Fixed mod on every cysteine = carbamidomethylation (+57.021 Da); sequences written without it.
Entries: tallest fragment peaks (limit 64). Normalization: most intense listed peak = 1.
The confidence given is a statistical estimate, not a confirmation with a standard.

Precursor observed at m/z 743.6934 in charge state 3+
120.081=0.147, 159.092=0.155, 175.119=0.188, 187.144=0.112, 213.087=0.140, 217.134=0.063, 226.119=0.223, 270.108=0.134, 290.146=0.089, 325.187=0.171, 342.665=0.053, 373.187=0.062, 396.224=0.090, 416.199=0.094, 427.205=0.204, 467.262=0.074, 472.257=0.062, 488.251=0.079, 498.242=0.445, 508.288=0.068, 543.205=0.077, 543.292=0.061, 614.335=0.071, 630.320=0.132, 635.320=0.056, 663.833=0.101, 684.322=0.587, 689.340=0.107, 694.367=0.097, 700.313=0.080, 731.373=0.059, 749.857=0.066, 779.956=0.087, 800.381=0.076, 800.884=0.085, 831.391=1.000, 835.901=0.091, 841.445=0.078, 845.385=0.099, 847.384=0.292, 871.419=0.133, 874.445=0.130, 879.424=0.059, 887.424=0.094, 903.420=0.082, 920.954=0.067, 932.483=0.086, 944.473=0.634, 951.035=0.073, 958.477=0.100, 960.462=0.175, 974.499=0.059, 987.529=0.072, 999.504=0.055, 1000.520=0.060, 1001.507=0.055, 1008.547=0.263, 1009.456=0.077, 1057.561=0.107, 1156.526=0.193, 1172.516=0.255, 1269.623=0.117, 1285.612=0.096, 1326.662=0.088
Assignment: FP(+15.99)QVAATGDGPDIIFWAHDR
Match confidence: likely, 70%
Other candidates: n/a
Observed mass: 2228.058 Da
Fragment assignments:
120.081=0.147 [immonium F], 159.092=0.155 [immonium W], 175.119=0.188 [y1+], 187.144=0.112 [?], 213.087=0.140 [PD internal], 217.134=0.063 [?], 226.119=0.223 [?], 270.108=0.134 [DGP internal], 290.146=0.089 [y2+], 325.187=0.171 [?], 342.665=0.053 [y5++], 373.187=0.062 [?], 396.224=0.090 [?], 416.199=0.094 [y6++], 427.205=0.204 [y3+], 467.262=0.074 [?], 472.257=0.062 [?], 488.251=0.079 [b4+], 498.242=0.445 [y4+], 508.288=0.068 [?], 543.205=0.077 [?], 543.292=0.061 [?], 614.335=0.071 [?], 630.320=0.132 [b6+], 635.320=0.056 [y10++], 663.833=0.101 [y11++], 684.322=0.587 [y5+], 689.340=0.107 [?], 694.367=0.097 [?], 700.313=0.080 [?], 731.373=0.059 [b7+], 749.857=0.066 [y13++], 779.956=0.087 [?], 800.381=0.076 [y14++], 800.884=0.085 [y14++ isotope], 831.391=1.000 [y6+], 835.901=0.091 [y15++], 841.445=0.078 [?], 845.385=0.099 [?], 847.384=0.292 [?], 871.419=0.133 [y16++], 874.445=0.130 [?], 879.424=0.059 [?], 887.424=0.094 [?], 903.420=0.082 [b9+], 920.954=0.067 [y17++], 932.483=0.086 [?], 944.473=0.634 [y7+], 951.035=0.073 [?], 958.477=0.100 [?], 960.462=0.175 [?], 974.499=0.059 [?], 987.529=0.072 [?], 999.504=0.055 [?], 1000.520=0.060 [?], 1001.507=0.055 [?], 1008.547=0.263 [?], 1009.456=0.077 [?], 1057.561=0.107 [y8+], 1156.526=0.193 [?], 1172.516=0.255 [b12+], 1269.623=0.117 [?], 1285.612=0.096 [b13+], 1326.662=0.088 [y11+]

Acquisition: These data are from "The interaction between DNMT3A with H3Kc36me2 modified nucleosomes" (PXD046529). This one is from Homo sapiens. Sample conditions: material: recombinant DNMT3A1 (1-427) in complex with H3Kc36me2 nucleosomes; treatment: EDC/sulfo-NHS cross-linking; extract: gel bands above DNMT3A1 1-427, tryptic digest. Peptides were produced with trypsin as the protease. The peptides were measured on Orbitrap Fusion Lumos.